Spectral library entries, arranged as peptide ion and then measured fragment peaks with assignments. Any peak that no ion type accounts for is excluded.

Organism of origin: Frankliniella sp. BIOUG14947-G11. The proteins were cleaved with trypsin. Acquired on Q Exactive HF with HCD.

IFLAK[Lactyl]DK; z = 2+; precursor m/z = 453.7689
120.081 (rel. 572) = imm. F
129.102 (rel. 54) = y1-H2O
130.086 (rel. 49) = y1-NH3
147.113 (rel. 92) = y1
233.164 (rel. 738) = a2
261.159 (rel. 315) = b2
262.139 (rel. 104) = y2
385.244 (rel. 73) = internal-LAK[Lactyl]
387.188 (rel. 61) = internal-AK[Lactyl]D
462.255 (rel. 194) = y3
533.291 (rel. 345) = y4
646.376 (rel. 1000) = y5
793.444 (rel. 490) = y6
How sure: good

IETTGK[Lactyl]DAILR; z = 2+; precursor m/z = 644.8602
175.118 (rel. 287) = y1
215.139 (rel. 538) = a2
243.133 (rel. 501) = b2
288.202 (rel. 143) = y2
472.323 (rel. 141) = y4
514.789 (rel. 120) = y9-H2O^2+
587.349 (rel. 186) = y5
635.846 (rel. 160) = prec-H2O^2+
787.464 (rel. 124) = y6
844.488 (rel. 540) = y7
945.536 (rel. 417) = y8
1046.582 (rel. 1000) = y9
1175.616 (rel. 172) = y10
How sure: good

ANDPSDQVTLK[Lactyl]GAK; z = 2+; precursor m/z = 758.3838
129.102 (rel. 89) = y1-H2O
147.113 (rel. 84) = y1
186.087 (rel. 127) = b2
213.087 (rel. 87) = internal-DP
275.171 (rel. 278) = y3
300.118 (rel. 89) = internal-DPS
301.114 (rel. 214) = b3
415.144 (rel. 78) = internal-DPSD
475.286 (rel. 201) = y4
588.373 (rel. 91) = y5
608.332 (rel. 1000) = y11^2+
665.841 (rel. 99) = y12^2+
689.417 (rel. 438) = y6
788.485 (rel. 284) = y7
916.545 (rel. 198) = y8
1031.568 (rel. 151) = y9
1118.597 (rel. 292) = y10
1215.657 (rel. 655) = y11
How sure: good